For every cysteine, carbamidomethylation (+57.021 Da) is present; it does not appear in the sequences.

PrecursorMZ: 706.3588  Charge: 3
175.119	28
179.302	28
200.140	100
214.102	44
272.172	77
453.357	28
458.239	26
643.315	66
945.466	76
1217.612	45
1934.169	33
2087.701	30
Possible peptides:
1. NLTVERFEIDEKGQGEPR (prob. 0.90)
PTMs: none | Molecular formula: C90H145N27O32 | Error: -0.2 ppm | From protein: BSD domain-containing protein (ASPBRDRAFT_278438, A0A1L9UCQ2) | Residues: 101-118 | Observed mass: 2116.055 Da
Fragment matches:
175.119	28 <y1>
179.302	28 <unknown>
200.140	100 <a2>
214.102	44 <unknown>
272.172	77 <y2>
453.357	28 <unknown>
458.239	26 <y4>
643.315	66 <y6>
945.466	76 <y16++>
1217.612	45 <b10>
1934.169	33 <unknown>
2087.701	30 <unknown>

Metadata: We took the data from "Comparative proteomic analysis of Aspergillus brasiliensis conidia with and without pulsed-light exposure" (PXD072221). Biological source: Aspergillus brasiliensis CBS 101740. Sample details: strain: CBS 101740; material: conidia; treatment: untreated control; dose: 0 J/cm2. The peptides result from digestion with trypsin. MS/MS acquired on Q Exactive HF.